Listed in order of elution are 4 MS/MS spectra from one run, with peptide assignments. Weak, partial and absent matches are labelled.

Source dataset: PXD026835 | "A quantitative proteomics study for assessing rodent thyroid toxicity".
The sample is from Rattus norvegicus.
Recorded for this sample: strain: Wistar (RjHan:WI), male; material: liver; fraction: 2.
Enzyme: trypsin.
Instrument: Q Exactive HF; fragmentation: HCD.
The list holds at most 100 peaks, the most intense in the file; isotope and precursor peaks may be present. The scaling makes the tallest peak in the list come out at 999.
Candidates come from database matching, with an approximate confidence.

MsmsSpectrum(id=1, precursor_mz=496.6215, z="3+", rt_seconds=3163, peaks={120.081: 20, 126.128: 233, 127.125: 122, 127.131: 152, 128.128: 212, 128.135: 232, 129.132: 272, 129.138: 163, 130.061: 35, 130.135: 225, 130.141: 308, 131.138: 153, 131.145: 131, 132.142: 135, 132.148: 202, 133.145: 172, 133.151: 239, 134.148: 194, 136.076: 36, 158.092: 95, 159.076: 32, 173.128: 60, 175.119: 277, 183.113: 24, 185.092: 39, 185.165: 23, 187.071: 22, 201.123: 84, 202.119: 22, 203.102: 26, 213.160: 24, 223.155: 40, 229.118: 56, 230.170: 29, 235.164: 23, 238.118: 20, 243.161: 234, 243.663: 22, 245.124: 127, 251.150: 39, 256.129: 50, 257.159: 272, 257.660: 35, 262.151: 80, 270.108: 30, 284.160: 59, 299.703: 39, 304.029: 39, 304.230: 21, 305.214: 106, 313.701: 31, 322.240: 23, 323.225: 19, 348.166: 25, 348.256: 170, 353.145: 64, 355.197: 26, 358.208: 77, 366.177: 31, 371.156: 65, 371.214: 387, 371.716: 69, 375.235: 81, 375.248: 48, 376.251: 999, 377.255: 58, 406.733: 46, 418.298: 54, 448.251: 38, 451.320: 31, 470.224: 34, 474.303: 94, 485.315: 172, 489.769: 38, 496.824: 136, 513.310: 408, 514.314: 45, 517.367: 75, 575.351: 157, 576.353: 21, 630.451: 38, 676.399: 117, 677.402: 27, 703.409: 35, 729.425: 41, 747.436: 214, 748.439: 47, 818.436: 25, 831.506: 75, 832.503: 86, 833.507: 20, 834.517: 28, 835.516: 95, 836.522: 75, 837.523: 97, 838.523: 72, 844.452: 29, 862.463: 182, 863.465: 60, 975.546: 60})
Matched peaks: 376.251: b1, 513.310: b2, 371.214: b4++, 130.141: reporter, 175.119: y1, 129.132: reporter, 257.159: b2++, 133.151: reporter, 126.128: reporter, 128.135: reporter, 130.135: reporter, 747.436: y7, 128.128: reporter, 132.148: reporter, 134.148: reporter, 862.463: y8, 485.315: a2, 133.145: reporter, 348.256: a1, 129.138: reporter, 575.351: y5, 131.138: reporter, 127.131: reporter, 132.142: reporter, 131.145: reporter, 245.124: y2-NH3, 127.125: reporter, 676.399: y6, 305.214: cleaved tag, 158.092: y1-NH3, 474.303: y4, 201.123: int TV, 375.235: y3, 262.151: y2, 358.208: y3-NH3, 371.716: b4++ isotope, 173.128: int TV-CO, 863.465: y8 isotope, 975.546: y9, 377.255: b1 isotope, 229.118: int LD, 748.439: y7 isotope, 406.733: b5++, 514.314: b2 isotope, 729.425: y7-H2O, 223.155: int HL-CO, 251.150: int HL, 185.092: int TT-H2O, 448.251: b6-H2O++, 257.660: b2++ isotope, 159.076: int DA-CO, 366.177: int HLD, 313.701: b3++, 844.452: y8-H2O, 677.402: y6 isotope, 203.102: int TT, 183.113: int TV-H2O, 213.160: int VL, 185.165: int VL-CO, 187.071: int DA, 576.353: y5 isotope
Proposed peptide: [TMTpro]-AHLDATTVLSR
Assignment confidence: secure
Mods: a TMTpro tag on the N-terminus
Calculated mass: 1486.8428 Da
Measured neutral mass: 1486.843 Da

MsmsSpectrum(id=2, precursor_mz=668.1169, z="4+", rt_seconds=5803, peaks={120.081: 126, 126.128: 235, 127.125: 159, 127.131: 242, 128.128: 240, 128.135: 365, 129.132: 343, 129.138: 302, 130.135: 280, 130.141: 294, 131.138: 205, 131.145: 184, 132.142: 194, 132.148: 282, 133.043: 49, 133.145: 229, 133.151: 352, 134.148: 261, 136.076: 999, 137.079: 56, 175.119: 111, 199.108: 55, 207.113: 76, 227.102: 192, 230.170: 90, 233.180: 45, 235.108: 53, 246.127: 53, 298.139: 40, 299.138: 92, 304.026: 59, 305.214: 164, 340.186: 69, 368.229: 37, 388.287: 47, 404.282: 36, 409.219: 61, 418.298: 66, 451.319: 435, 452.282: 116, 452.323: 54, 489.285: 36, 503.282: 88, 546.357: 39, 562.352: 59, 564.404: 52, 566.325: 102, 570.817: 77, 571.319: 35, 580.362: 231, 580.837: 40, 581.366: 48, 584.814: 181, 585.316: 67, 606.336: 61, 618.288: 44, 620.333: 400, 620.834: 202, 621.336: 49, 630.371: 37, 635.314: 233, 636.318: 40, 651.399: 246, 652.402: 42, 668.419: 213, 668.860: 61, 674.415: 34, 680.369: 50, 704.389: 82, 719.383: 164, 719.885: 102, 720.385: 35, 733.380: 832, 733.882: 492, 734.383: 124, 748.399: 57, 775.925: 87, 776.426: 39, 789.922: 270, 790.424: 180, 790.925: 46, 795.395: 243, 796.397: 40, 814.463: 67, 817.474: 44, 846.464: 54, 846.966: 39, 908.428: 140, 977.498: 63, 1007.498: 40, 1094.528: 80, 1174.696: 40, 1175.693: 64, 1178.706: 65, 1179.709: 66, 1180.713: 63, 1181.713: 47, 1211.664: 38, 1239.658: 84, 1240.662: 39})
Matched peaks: 136.076: imm(Y), 733.380: b9++, 733.882: b9++ isotope, 451.319: y1, 620.333: b7++, 128.135: reporter, 133.151: reporter, 129.132: reporter, 129.138: reporter, 130.141: reporter, 132.148: reporter, 130.135: reporter, 789.922: b10++, 134.148: reporter, 651.399: y3, 127.131: reporter, 128.128: reporter, 126.128: reporter, 580.362: y2, 133.145: reporter, 131.138: reporter, 620.834: b7++ isotope, 132.142: reporter, 227.102: int PE, 131.145: reporter, 584.814: b6++, 790.424: b10++ isotope, 305.214: cleaved tag, 127.125: reporter, 120.081: imm(F), 734.383: b9++ 2nd isotope, 503.282: b5++, 1239.658: b7, 207.113: int YA-CO, 340.186: int PEL, 585.316: b6++ isotope, 814.463: y4, 562.352: y2-H2O, 137.079: imm(Y) isotope, 199.108: int PE-CO, 846.464: b11++, 452.323: y1 isotope, 235.108: int YA, 621.336: b7++ 2nd isotope, 581.366: y2 isotope, 790.925: b10++ 2nd isotope, 652.402: y3 isotope, 298.139: int APE, 846.966: b11++ isotope, 1240.662: b7 isotope, 1211.664: a7
Proposed peptide: [TMTpro]-RHPYFYAPELLYYAEK[TMTpro] with an M+1 precursor
Assignment confidence: secure
Mods: a TMTpro tag on the N-terminus and a TMTpro tag on K16
Calculated mass: 2667.4346 Da
Measured neutral mass: 2668.438 Da (M+1 peak)

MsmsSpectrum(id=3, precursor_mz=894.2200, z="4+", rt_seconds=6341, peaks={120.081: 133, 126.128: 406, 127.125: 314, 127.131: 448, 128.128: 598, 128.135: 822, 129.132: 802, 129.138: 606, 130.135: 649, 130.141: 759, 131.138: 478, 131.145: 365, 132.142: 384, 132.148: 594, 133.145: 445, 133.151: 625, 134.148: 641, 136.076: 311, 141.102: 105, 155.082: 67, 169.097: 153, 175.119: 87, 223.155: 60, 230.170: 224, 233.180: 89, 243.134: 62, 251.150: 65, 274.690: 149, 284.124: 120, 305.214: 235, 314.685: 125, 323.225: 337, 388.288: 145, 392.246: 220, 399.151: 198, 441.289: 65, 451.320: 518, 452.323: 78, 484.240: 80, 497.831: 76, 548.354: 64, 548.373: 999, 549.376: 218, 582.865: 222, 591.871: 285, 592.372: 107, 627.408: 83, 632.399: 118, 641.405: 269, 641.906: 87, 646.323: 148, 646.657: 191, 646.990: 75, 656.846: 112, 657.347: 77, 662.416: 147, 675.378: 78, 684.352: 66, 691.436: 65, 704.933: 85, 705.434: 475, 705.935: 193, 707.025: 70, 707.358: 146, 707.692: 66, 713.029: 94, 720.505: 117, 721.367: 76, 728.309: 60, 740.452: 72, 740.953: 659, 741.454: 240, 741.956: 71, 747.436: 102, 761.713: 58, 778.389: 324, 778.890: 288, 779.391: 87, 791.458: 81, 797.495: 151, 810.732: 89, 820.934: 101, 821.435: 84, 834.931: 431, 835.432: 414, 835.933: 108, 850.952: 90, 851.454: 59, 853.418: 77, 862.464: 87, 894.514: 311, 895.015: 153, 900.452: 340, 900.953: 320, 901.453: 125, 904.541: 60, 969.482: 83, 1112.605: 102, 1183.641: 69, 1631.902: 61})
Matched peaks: 128.135: reporter, 129.132: reporter, 130.141: reporter, 130.135: reporter, 134.148: reporter, 133.151: reporter, 129.138: reporter, 128.128: reporter, 132.148: reporter, 131.138: reporter, 127.131: reporter, 133.145: reporter, 126.128: reporter, 132.142: reporter, 131.145: reporter, 127.125: reporter, 136.076: imm(Y), 305.214: cleaved tag, 120.081: imm(F), 747.436: y7, 1112.605: y10, 850.952: y16++, 175.119: y1, 862.464: y8, 1183.641: y11, 851.454: y16++ isotope
Proposed peptide: [TMTpro]-VQAIYVPADDLTDPAPATTFAHLDATTVLSR
Assignment confidence: favoured
Measured neutral mass: 3572.851 Da

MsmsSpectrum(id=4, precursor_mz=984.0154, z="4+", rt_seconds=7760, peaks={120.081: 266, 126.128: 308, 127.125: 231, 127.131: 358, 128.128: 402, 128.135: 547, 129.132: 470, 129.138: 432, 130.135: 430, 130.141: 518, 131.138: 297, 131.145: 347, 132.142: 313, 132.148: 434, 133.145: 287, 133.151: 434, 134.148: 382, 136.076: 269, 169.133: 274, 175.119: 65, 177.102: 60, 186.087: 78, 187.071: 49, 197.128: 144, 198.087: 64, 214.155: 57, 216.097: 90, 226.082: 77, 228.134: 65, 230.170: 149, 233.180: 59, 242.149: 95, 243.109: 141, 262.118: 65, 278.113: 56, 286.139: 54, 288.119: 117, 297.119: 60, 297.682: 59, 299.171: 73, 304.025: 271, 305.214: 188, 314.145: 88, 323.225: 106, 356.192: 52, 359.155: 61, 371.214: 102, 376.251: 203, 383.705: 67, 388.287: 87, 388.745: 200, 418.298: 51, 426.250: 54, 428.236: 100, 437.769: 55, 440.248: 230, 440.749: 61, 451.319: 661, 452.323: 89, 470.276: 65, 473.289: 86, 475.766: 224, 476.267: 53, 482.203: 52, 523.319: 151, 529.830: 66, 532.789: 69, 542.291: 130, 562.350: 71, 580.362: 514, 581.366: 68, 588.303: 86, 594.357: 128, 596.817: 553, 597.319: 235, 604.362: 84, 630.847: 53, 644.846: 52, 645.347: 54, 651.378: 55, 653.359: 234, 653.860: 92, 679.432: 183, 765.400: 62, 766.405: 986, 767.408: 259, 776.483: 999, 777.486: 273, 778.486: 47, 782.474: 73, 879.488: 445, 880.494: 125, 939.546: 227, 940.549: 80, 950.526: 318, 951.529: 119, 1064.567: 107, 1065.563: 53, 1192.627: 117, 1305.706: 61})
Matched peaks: 451.319: y1, 128.135: reporter, 130.141: reporter, 129.132: reporter, 133.151: reporter, 132.148: reporter, 129.138: reporter, 130.135: reporter, 128.128: reporter, 134.148: reporter, 127.131: reporter, 131.145: reporter, 950.526: b6, 132.142: reporter, 126.128: reporter, 131.138: reporter, 133.145: reporter, 120.081: imm(F), 127.125: reporter, 305.214: cleaved tag, 951.529: b6 isotope, 1192.627: b9, 1064.567: b7, 452.323: y1 isotope, 1065.563: b7 isotope
Proposed peptide: [TMTpro]-VFVGQDNGAVMEFHVSEDFNK[TMTpro]M[Oxidation]NFIK[TMTpro] with an M+2 precursor
Assignment confidence: uncertain
Not ruled out: [TMTpro]-VFVGQDNGAVM[Oxidation]EFHVSEDFNK[TMTpro]MNFIK[TMTpro] with an M+2 precursor (outside chance)
Too few site-determining ions to place the modification firmly.
Measured neutral mass: 3932.032 Da (M+2 peak)